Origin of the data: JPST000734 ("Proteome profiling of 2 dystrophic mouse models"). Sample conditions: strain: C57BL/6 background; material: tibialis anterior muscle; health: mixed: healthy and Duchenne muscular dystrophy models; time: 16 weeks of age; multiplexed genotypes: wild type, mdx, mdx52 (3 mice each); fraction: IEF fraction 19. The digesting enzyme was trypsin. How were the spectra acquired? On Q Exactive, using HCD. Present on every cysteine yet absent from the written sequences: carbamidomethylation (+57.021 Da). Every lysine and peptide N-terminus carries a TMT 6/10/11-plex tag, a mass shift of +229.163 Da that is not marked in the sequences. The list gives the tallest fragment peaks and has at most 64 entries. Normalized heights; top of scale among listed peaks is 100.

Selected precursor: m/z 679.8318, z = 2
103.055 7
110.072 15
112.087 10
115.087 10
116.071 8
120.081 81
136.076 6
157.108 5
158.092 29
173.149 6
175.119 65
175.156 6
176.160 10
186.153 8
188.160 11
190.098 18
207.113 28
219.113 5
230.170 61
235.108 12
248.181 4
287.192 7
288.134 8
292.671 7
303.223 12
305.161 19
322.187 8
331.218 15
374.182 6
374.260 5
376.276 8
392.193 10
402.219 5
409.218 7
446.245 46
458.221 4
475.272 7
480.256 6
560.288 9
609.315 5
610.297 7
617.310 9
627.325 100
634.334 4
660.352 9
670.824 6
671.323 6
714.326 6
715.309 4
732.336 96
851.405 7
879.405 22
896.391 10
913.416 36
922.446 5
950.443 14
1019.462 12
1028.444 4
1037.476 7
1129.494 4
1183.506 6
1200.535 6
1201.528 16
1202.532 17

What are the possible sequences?
TDNGDFASFR
Match probability: 99%

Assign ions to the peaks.
112.087: imm(R-17)
120.081: imm(F)
157.108: y1-18
158.092: y1-17
175.119: y1
207.113: SF-28 internal
219.113: FA internal
230.170: intact tag
235.108: SF internal
303.223: a1
305.161: y2-17
322.187: y2
331.218: b1
392.193: y3-17
409.218: y3
446.245: b2
480.256: y4
560.288: b3
609.315: y5-18
610.297: y5-17
617.310: b4
627.325: y5
670.824: precursor-18^2
671.323: precursor-17^2
714.326: b5-18
715.309: b5-17
732.336: b5
851.405: a6
879.405: b6
896.391: y8-17
913.416: y8
922.446: a7
950.443: b7
1019.462: b8-18
1028.444: y9
1037.476: b8

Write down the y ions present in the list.
y1, y2, y3, y4, y5, y8 and y9.